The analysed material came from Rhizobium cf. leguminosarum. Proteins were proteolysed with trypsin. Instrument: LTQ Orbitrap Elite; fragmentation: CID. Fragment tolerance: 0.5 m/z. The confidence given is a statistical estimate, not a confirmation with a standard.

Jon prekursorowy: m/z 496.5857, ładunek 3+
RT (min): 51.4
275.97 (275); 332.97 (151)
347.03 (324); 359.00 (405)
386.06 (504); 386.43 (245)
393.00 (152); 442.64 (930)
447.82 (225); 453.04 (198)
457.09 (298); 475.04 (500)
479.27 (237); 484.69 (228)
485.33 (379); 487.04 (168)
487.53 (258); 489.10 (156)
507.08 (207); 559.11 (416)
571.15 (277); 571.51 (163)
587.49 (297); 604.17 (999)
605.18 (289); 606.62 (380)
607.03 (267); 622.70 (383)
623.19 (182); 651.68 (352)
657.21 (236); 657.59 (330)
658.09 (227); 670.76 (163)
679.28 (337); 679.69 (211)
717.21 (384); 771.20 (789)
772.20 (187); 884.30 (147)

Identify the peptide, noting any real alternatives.
DRDAEALIEQATR (0.99)

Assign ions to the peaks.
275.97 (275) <y2>; 332.97 (151) <n/a>
347.03 (324) <y3>; 359.00 (405) <a3 or y6 2+>
386.06 (504) <b7 2+>; 386.43 (245) <n/a>
393.00 (152) <n/a>; 442.64 (930) <b8 2+>
447.82 (225) <n/a>; 453.04 (198) <n/a>
457.09 (298) <y4-H2O>; 475.04 (500) <y4>
479.27 (237) <n/a>; 484.69 (228) <n/a>
485.33 (379) <n/a>; 487.04 (168) <n/a>
487.53 (258) <n/a>; 489.10 (156) <n/a>
507.08 (207) <n/a>; 559.11 (416) <n/a>
571.15 (277) <b10 2+>; 571.51 (163) <n/a>
587.49 (297) <n/a>; 604.17 (999) <y5>
605.18 (289) <y5 iso1>; 606.62 (380) <b11 2+>
607.03 (267) <n/a>; 622.70 (383) <n/a>
623.19 (182) <n/a>; 651.68 (352) <n/a>
657.21 (236) <n/a>; 657.59 (330) <b12 2+>
658.09 (227) <n/a>; 670.76 (163) <n/a>
679.28 (337) <n/a>; 679.69 (211) <n/a>
717.21 (384) <y6>; 771.20 (789) <b7>
772.20 (187) <b7 iso1>; 884.30 (147) <b8>